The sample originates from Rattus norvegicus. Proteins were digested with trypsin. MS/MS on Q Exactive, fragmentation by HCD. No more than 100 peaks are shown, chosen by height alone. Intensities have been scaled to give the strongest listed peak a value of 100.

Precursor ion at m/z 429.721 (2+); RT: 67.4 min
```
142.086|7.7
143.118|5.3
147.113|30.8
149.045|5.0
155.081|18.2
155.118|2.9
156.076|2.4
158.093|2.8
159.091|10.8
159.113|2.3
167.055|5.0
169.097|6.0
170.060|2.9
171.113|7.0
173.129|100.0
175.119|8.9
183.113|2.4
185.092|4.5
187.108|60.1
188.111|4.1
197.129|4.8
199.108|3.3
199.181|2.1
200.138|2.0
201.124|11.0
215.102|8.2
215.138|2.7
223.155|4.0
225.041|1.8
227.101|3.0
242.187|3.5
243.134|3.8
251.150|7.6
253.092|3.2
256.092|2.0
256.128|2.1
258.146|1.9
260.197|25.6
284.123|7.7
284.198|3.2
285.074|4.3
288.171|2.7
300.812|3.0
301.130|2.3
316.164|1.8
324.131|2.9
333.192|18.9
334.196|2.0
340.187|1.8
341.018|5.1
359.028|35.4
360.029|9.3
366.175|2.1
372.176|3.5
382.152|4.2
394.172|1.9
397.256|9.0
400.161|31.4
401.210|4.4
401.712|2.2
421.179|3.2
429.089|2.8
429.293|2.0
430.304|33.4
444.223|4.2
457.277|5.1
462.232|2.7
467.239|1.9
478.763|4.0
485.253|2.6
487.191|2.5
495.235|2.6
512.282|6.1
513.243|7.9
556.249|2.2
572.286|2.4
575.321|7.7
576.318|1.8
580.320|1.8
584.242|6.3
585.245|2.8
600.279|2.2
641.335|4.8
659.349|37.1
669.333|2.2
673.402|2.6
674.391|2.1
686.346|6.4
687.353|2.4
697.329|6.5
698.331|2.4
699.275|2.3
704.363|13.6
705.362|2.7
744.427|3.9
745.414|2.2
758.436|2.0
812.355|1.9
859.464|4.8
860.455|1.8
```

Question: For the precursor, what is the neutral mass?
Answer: Subtract 1.00728 from the m/z and multiply the result by 2: 857.427 Da.

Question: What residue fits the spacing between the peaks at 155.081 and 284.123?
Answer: The separation is 129.042, consistent with glutamate (E) at residue mass 129.043.

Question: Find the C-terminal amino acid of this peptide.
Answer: Lysine, K.

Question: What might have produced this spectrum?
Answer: GPELEWK
Chance of being right: 99%

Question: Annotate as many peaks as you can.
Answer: 147.113 -> y1, 333.192 -> y2, 462.232 -> y3, 575.321 -> y4, 704.363 -> y5, 401.210 -> y6++, 155.081 -> b2, 284.123 -> b3, 316.164 -> y2-NH3, 444.223 -> y3-H2O, 686.346 -> y5-H2O, 256.128 -> a3, 159.091 -> W immonium, 334.196 -> y2 M+1, 401.712 -> y6++ M+1, 687.353 -> y5-H2O M+1, 705.362 -> y5 M+1

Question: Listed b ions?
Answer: b2 and b3.

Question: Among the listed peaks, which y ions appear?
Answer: y1, y2, y3, y4, y5 and y6.